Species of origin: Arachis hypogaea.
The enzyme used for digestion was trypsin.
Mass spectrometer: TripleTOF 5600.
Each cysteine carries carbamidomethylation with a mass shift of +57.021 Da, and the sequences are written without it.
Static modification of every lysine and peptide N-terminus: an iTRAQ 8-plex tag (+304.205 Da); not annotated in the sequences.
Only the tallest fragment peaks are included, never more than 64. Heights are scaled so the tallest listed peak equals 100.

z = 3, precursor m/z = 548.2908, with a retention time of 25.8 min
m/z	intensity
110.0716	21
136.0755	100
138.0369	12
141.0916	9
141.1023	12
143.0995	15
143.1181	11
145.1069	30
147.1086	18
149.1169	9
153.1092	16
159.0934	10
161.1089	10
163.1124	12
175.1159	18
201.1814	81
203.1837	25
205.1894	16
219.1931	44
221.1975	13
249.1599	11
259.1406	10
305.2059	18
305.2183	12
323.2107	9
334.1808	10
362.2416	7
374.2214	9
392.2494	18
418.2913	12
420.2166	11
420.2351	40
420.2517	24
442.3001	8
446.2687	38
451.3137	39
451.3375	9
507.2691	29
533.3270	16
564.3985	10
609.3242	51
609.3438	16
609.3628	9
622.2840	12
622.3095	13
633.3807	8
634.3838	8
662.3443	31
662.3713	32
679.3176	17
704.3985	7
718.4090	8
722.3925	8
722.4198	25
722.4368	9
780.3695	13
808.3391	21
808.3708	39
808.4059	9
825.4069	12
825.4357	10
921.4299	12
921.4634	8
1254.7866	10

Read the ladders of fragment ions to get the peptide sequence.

Neutral mass 1641.851 Da (precursor m/z 548.2908, 3+).

y ladder, read from the C-terminal end, beginning with water plus a proton (19.018):
y1 175.1159: +156.0981 = R
y ion 446.2687: +271.1528 = residues not identified by this step
y ion 609.3438: +163.0751 = Y
y ion 722.4198: +113.0760 = L/I
From the final y ion to the full peptide (MH+): 920.44 = residues not identified by this step

In the b series, reading runs from the N-terminus and begins at a proton (1.007):
b1 392.2494: +391.2421 = S with the terminal +304.21
b2 507.2691: +115.0197 = D
b3 622.3095: +115.0404 = possibly D
b4 679.3176: +57.0081 = G
b5 808.3708: +129.0532 = E
b6 921.4634: +113.0926 = L/I

Reading, N- to C-terminus: SD[115.0404]GELLY[271.1528]R (unresolved stretches are given as masses). Read L as L or I.

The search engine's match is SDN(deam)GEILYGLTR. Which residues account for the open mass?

The gap of 115.0404 is N(deam), calculated 115.027.
The gap of 271.1528 is GLT, calculated 271.153.
Peptide mass: 1641.852 Da (calculated).

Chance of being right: 0.99
Ions assigned: 136.0755: immonium Y, 175.1159: y1, 259.1406: y2-NH3, 334.1808: int(LYG), 392.2494: b1, 446.2687: y4, 507.2691: b2, 609.3438: y5, 622.3095: b3, 679.3176: b4, 704.3985: y6-H2O, 722.4198: y6, 780.3695: a5, 808.3708: b5, 921.4634: b6